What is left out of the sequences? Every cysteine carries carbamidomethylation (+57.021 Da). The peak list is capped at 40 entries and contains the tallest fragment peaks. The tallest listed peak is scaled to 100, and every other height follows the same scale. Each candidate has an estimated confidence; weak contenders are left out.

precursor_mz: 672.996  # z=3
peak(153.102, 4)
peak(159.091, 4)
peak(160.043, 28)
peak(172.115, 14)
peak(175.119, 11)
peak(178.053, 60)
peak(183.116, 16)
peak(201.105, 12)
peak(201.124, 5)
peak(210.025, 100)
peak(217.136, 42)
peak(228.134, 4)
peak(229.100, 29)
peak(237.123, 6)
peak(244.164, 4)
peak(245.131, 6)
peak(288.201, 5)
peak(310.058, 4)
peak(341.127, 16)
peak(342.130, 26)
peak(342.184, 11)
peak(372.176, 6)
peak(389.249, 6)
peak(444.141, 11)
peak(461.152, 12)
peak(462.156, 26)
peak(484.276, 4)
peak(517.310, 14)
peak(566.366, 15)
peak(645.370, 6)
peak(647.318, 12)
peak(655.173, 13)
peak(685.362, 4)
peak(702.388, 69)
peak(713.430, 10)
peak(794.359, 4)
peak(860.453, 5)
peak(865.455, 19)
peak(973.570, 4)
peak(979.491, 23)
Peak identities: 175.12 [y1+ +R] | 288.20 [y2+ +L] | 389.25 [y3+ +T] | 517.31 [y4+ +Q] | 645.37 [y5+ +Q] | 702.39 [y6+ +G] | 865.46 [y7+ +Y] | 979.49 [y8+ +N] | 245.13 [b2+ +ML] | 342.18 [b3+ +P] | 685.36 [y6-NH3+] | 217.14 [a2+] | 647.32 [internal PMITGF]
Interpretation: MLPMITGFM[Oxidation]NYGQQTLR (moderate, 65%) / MLPM[Oxidation]ITGFMNYGQQTLR (very weak, 35%)
Source protein: NAD(P)H-quinone oxidoreductase subunit I, chloroplastic (ndhI, P56755)
Protein's organism: Arabidopsis thaliana
Observed mass: 2015.966 Da

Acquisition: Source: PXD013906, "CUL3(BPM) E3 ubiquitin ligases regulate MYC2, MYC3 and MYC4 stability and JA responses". Biological source: Arabidopsis thaliana. Sample conditions: material: seedlings; genotype: 35S:GFP-BPM6 overexpression; extract: co-immunoprecipitation. Digestion of the proteins employed trypsin. MS used: Q Exactive.